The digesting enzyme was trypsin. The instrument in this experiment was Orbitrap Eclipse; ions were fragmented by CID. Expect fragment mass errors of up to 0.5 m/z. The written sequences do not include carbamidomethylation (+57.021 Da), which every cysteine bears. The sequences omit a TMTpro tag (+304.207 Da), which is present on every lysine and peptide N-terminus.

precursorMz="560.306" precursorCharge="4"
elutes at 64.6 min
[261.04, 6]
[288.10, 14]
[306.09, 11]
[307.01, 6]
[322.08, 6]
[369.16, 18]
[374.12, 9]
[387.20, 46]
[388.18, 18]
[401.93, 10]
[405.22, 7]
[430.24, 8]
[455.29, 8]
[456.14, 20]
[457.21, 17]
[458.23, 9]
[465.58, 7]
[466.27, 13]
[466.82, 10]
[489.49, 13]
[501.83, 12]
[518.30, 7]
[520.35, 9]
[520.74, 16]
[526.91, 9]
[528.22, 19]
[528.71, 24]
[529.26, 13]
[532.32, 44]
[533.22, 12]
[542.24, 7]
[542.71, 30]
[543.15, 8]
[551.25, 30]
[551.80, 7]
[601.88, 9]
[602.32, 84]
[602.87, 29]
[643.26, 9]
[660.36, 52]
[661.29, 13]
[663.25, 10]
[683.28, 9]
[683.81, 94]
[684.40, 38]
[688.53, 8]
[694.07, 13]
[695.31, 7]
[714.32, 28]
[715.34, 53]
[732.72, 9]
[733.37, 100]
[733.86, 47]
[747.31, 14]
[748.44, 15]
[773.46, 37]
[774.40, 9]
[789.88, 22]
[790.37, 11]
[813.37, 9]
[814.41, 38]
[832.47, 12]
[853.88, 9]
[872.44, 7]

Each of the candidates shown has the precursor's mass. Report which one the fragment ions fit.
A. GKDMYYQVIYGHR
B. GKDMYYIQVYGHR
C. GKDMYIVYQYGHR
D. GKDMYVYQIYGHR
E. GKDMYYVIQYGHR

GKDMYYVIQYGHR, choice E.

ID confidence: confident
Peak annotations: 369.16 y3 | 532.32 y4 | 660.36 y5 | 773.46 y6 | 387.20 y6^2 | 872.44 y7 | 518.30 y8^2 | 455.29 b3^2 | 602.32 b5^2 | 683.81 b6^2 | 733.37 b7^2 | 789.88 b8^2 | 533.22 y4 iso1 | 661.29 y5 iso1 | 774.40 y6 iso1